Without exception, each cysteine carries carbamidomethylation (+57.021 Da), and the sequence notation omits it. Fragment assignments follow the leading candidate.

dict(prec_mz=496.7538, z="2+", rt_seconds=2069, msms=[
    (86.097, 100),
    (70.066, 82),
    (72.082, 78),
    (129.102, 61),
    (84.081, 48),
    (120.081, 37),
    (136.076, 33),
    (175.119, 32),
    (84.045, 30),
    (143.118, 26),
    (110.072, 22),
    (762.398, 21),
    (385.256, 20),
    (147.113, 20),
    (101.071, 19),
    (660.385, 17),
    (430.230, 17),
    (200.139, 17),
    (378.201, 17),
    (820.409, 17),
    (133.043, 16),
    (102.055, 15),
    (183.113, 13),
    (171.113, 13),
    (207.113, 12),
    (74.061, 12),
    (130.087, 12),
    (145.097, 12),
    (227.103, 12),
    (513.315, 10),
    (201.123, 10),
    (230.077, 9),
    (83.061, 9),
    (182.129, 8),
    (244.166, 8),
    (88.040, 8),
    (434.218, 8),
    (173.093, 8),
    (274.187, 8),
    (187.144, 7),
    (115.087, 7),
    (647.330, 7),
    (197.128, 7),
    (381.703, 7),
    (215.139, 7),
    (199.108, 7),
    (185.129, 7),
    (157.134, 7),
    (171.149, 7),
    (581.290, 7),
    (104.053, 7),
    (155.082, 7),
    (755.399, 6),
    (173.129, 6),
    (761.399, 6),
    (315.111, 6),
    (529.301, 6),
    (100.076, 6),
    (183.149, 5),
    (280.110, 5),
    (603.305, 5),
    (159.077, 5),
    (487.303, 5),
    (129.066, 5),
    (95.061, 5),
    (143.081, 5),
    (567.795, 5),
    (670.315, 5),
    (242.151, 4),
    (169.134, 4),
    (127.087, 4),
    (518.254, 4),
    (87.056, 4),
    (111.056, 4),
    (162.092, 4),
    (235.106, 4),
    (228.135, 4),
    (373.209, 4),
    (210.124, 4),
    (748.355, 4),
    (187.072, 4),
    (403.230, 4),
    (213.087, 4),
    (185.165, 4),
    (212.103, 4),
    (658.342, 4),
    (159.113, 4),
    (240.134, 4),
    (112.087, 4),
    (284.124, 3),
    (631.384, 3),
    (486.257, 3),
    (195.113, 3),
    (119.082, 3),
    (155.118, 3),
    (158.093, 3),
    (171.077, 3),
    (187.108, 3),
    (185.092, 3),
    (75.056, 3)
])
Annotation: 175.119 -> y1 | 385.256 -> y3 | 513.315 -> y4 | 660.385 -> y5 | 820.409 -> y6 | 173.093 -> b2 | 158.093 -> y1-NH3 | 155.082 -> b2-H2O | 315.111 -> b3-H2O | 145.097 -> a2 | 70.066 -> immonium P | 74.061 -> immonium T | 84.045 -> immonium Q-NH3 | 86.097 -> immonium L/I | 101.071 -> immonium Q | 112.087 -> immonium R-NH3 | 120.081 -> immonium F | 133.043 -> immonium C(cam)
Proposed peptide: ATCFQPLR - 0.95
Mods: only the fixed ones
Formula: C43H69N13O12S
Monoisotopic mass: 991.4909 Da
Cleavages seen: 5 of 7
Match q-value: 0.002
Source protein: Serine/threonine-protein phosphatase with EF-hands 1 (PPEF1, O14829)
Observed mass: 991.493 Da

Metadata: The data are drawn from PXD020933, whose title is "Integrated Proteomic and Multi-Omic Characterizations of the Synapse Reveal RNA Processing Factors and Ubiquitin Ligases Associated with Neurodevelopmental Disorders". Organisms in this study: Homo sapiens and Mus musculus. Sample details: strain: hiPSC-derived induced neurons; material: induced neurons; time: 3 weeks; extract: postsynaptic density fraction. Enzyme: trypsin. The instrument was Q Exactive, and the fragmentation method was HCD.